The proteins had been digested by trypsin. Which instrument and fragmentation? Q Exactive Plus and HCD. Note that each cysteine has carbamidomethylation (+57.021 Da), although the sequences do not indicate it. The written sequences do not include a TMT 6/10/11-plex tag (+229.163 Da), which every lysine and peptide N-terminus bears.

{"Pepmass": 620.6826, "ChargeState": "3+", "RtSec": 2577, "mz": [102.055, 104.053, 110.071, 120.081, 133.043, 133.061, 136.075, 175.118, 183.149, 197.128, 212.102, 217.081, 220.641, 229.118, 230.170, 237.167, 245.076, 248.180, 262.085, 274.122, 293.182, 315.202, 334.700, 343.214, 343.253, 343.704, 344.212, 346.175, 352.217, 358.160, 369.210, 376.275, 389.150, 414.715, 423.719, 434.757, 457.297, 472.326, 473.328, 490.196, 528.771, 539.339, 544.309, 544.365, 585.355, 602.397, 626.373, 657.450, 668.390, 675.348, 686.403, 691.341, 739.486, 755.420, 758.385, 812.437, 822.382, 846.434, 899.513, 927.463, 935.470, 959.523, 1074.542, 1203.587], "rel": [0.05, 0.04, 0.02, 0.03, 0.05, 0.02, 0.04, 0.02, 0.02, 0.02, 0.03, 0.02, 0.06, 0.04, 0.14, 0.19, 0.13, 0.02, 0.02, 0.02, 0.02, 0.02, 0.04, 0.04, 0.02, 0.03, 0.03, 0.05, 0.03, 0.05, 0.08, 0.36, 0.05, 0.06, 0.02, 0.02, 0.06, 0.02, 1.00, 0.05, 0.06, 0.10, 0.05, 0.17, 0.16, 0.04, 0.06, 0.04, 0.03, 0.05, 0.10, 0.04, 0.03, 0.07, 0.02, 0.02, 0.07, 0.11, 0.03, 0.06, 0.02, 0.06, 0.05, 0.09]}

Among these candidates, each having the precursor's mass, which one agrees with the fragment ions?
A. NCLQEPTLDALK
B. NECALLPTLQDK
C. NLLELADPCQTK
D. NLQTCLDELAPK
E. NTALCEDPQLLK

Option D.

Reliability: almost certain
Ion assignments: immonium E at 102.055 | immonium C(cam) at 133.043 | int(DE-28) at 217.081 | int(LD) at 229.118 | whole tag at 230.170 | y2^2 at 237.167 | int(DE) at 245.076 | int(TC) at 262.085 | int(CL) at 274.122 | b1 at 344.212 | int(LDE) at 358.160 | y1 at 376.275 | int(CLD) at 389.150 | b2 at 457.297 | y2 at 473.328 | int(TCLD) at 490.196 | y3 at 544.365 | b3 at 585.355 | y4 at 657.450 | b4-18 at 668.390 | b4 at 686.403 | b5 at 846.434 | b6 at 959.523 | b7 at 1074.542 | b8 at 1203.587